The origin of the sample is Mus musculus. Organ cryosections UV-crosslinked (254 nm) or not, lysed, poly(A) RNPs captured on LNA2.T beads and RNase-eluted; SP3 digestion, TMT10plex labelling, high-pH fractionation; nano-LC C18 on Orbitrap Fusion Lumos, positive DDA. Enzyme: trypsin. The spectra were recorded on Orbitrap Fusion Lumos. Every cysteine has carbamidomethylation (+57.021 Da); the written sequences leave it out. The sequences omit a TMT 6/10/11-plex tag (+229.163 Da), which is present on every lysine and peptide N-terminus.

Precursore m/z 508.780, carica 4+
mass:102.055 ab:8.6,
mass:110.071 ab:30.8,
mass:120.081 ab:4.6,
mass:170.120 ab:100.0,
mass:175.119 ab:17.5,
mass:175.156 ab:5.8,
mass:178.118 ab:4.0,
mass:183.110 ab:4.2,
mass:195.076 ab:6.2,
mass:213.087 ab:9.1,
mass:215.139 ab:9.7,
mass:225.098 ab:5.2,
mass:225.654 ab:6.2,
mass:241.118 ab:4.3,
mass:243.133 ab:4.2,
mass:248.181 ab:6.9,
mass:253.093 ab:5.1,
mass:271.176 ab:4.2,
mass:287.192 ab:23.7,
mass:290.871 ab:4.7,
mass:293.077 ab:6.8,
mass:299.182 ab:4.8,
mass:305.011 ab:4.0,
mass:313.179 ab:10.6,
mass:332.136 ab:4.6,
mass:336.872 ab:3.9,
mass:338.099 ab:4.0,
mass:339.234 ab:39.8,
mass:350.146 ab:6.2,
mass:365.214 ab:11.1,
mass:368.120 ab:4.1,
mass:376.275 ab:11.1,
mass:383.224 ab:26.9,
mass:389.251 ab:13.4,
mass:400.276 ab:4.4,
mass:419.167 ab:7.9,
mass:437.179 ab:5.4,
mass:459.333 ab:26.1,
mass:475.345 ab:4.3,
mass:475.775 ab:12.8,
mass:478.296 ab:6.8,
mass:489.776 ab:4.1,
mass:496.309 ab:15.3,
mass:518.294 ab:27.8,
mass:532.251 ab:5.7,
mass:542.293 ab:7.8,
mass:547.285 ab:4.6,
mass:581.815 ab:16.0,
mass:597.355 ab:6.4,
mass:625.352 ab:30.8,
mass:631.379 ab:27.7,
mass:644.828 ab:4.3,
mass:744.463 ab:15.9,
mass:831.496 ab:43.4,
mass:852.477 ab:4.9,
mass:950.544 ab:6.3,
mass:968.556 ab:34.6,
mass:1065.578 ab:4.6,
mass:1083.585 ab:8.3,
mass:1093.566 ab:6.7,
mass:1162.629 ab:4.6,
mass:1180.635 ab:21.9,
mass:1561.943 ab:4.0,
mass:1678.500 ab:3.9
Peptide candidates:
#1 H[+15.9949]LEINPDHSIIETLR [90%]
Monoisotopic mass: 2031.0952 Da
Share of listed intensity explained: 58%
Cleavages seen: 12 of 14
Protein: Heat shock protein HSP 90-alpha (Hsp90aa1, P07901)
Position in protein: 634-648
Organism: Mus musculus
Measured neutral mass: 2031.091 Da
Identified fragments:
102.055: Imm-E
110.071: Imm-H
175.119: y1
213.087: internal PD
215.139: internal TL
225.098: internal HS
243.133: internal LE
253.093: internal DH
271.176: y2-NH3
313.179: b3^2+
350.146: internal PDH
383.224: b1
389.251: y3
437.179: internal PDHS
475.775: y8-H2O^2+
478.296: b2-H2O
496.309: b2
518.294: y4
542.293: y9^2+
581.815: y10-H2O^2+
597.355: a3
625.352: b3
631.379: y5
644.828: b9^2+
744.463: y6
831.496: y7
852.477: b5
950.544: y8-H2O
968.556: y8
1065.578: y9-H2O
1083.585: y9
1162.629: y10-H2O
1180.635: y10